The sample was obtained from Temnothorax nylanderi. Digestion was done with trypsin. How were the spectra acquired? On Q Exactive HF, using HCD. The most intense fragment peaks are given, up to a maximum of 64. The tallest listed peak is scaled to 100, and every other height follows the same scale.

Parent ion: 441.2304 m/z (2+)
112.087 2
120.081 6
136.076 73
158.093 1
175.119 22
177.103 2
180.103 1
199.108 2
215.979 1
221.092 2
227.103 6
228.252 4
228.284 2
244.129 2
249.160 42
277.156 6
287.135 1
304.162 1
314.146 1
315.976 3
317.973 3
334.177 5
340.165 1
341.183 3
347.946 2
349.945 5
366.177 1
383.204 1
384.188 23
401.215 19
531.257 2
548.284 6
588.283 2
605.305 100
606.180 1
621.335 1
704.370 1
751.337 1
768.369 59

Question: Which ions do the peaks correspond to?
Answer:
175.119 → y1 +R
304.162 → y2 +E
401.215 → y3 +P
548.284 → y4 +F
605.305 → y5 +G
768.369 → y6 +Y
277.156 → b2 +IY
334.177 → b3 +G
158.093 → y1-NH3
287.135 → y2-NH3
383.204 → y3-H2O
384.188 → y3-NH3
531.257 → y4-NH3
588.283 → y5-NH3
751.337 → y6-NH3
249.160 → a2
199.108 → int PE-CO
221.092 → int YG
227.103 → int PE
112.087 → immonium R-NH3
120.081 → immonium F
136.076 → immonium Y

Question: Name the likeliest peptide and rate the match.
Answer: IYGFPER (prob. 99%)

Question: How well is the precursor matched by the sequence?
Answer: The m/z should be 441.2294 in theory, so the error is +2.2 ppm.

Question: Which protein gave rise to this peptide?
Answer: Uncharacterized protein LOC112456293 (LOC112456293, A0A6J1PXE4, Temnothorax curvispinosus), residues 1306 to 1312 (other genes whose proteins hold it: 1).

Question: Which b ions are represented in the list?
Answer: b2 and b3.